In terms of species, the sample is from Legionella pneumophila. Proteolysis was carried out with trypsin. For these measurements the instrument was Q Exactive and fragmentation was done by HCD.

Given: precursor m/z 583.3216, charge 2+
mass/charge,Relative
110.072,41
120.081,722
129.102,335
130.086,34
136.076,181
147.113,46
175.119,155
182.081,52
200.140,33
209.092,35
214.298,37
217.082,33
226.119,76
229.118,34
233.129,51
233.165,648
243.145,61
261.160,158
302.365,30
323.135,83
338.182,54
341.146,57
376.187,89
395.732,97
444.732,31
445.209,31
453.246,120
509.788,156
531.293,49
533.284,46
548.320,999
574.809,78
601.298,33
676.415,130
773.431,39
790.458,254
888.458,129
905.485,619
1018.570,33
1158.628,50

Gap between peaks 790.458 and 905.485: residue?
Spacing 115.027 -> aspartate (D), residue mass 115.027.

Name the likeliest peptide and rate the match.
FLDNKPIYR
How sure: near certain
Other contenders: n/a

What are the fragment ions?
  548.320 y4+
  120.081 immonium F
  233.165 a2+
  905.485 y7+
  790.458 y6+
  136.076 immonium Y
  261.160 b2+
  509.788 y8++
  175.119 y1+
  676.415 y5+
  888.458 y7-NH3+
  453.246 y7++
  395.732 y6++
  376.187 b3+
  574.809 precursor-NH3++
  243.145 internal NK
  338.182 y2+
  531.293 y4-NH3+
  773.431 y6-NH3+
  229.118 internal LD
  1018.570 y8+
  601.298 b5-NH3+
  444.732 y7-NH3++